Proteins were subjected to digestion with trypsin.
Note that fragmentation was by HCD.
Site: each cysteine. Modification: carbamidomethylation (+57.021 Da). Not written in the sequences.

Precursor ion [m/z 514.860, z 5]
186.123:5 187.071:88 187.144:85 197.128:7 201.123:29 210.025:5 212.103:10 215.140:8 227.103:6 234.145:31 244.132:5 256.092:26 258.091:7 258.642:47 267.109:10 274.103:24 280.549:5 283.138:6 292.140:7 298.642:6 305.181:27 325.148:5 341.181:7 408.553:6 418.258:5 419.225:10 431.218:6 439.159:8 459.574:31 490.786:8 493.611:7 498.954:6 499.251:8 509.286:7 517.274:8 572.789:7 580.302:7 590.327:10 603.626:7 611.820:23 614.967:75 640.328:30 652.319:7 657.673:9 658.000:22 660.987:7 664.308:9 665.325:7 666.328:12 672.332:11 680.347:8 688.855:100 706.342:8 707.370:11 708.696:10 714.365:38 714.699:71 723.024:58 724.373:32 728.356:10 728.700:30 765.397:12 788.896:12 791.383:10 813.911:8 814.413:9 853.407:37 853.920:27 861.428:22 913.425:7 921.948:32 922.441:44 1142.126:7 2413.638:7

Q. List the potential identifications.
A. GESLGIK[Carbamyl]HEEAPGHRPTTNPNASK 0.98

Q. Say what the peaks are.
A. 688.855 -> y13++ | 187.071 -> b2 | 614.967 -> y17+++ | 258.642 -> y5++ | 921.948 -> y17++ | 724.373 -> y14++ | 459.574 -> y13+++ | 234.145 -> y2 | 728.700 -> y20+++ | 640.328 -> y12++ | 201.123 -> int. SL | 305.181 -> y3 | 256.092 -> b3-H2O | 274.103 -> b3 | 611.820 -> y11++ | 861.428 -> b16-NH3++ | 788.896 -> y15++ | 212.103 -> int. NP | 419.225 -> y4 | 267.109 -> int. HE | 814.413 -> y8-H2O | 680.347 -> y13-NH3++ | 499.251 -> y5-NH3 | 913.425 -> y17-NH3++ | 292.140 -> int. PGH | 431.218 -> b12+++ | 283.138 -> int. PNA

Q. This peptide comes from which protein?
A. Cysteine and glycine-rich protein 1 (CSRP1, P21291), residues 85 to 108.

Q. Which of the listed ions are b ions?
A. b2, b3 and b12.

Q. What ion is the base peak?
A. What appears at m/z 688.855 is y13++, namely the last 13 residues (PGHRPTTNPNASK), charge 2+.

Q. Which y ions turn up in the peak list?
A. y2, y3, y4, y5, y11, y12, y13, y14, y15, y17 and y20.